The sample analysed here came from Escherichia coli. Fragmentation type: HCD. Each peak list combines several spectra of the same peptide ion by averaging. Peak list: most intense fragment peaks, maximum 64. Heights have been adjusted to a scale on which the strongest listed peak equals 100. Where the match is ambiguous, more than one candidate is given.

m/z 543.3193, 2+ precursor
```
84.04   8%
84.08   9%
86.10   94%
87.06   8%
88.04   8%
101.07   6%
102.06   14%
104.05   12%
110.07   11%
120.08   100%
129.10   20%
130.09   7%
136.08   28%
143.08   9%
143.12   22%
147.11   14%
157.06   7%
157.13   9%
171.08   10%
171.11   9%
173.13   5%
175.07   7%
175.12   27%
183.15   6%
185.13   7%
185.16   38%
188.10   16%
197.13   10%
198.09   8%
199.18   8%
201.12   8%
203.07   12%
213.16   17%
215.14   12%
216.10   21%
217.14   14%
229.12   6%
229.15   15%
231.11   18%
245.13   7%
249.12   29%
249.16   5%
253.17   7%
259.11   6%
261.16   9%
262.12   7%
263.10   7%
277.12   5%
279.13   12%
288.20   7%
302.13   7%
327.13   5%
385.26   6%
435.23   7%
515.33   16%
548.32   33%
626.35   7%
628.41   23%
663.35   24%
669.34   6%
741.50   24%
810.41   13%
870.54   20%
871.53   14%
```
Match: NTELLNLLR, probability 99%
Mods: none; Elemental formula: C47H84N14O15; Share of listed intensity explained: 32%; Bonds covered: 6 of 8; Source protein: Large ribosomal subunit protein uL29 (rpmC, P0A7M6); Order not shown by the fragments: N1-T2, N6-L7
Ions assigned: 175.12 y1, 288.20 y2, 515.33 y4, 628.41 y5, 741.50 y6, 870.54 y7, 216.10 b2, 198.09 b2-H2O, 327.13 b3-H2O, 87.06 a1, 188.10 a2, 84.04 E-H2O immonium, 86.10 L/I immonium, 102.06 E immonium, 871.53 y7 13C